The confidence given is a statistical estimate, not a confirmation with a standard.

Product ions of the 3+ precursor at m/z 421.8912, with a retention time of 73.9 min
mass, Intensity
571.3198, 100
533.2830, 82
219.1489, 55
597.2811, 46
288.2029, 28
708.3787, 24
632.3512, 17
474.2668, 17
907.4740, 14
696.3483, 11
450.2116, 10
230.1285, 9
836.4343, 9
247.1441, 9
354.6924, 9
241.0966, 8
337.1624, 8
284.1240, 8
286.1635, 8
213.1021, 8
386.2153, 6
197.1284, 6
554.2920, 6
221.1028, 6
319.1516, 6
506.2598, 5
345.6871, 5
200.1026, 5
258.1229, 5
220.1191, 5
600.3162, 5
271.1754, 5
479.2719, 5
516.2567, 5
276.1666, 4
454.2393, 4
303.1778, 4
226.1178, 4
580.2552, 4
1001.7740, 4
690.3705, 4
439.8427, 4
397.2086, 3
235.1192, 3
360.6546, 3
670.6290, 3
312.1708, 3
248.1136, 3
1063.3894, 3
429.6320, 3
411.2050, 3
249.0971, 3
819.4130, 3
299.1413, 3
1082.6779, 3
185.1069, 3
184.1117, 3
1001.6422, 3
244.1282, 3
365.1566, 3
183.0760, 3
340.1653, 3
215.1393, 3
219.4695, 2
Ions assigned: {"y2": 288.2029, "y4": 474.2668, "y5": 571.3198, "y5++": 286.1635, "y6": 708.3787, "y6++": 354.6924, "y7": 836.4343, "y8": 907.4740, "y8++": 454.2393, "b2": 258.1229, "y2-NH3": 271.1754, "y5-NH3": 554.2920, "y6-H2O": 690.3705, "y6-H2O++": 345.6871, "y7-NH3": 819.4130, "a2": 230.1285, "int(PGE)": 284.1240, "int(AQH)": 337.1624, "int(PGEI)": 397.2086}
Call: WAVAQHPGEIR [99%]
Theoretical neutral mass: 1262.6520 Da; Precursor error: -0.2 ppm; Share of listed intensity explained: 41%; Bonds covered: 7 of 10; From protein: Type III restriction enzyme, res subunit (CT1730, Q8KBQ4); Neutral mass: 1262.652 Da

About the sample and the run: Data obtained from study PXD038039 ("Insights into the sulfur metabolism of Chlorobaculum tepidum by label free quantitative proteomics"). Material from Chlorobaculum tepidum TLS was analysed. Experimental condition: material: whole cell lysate; time: 20 hours post incubation. The proteins were cleaved with trypsin. The experiment used HCD for fragmentation.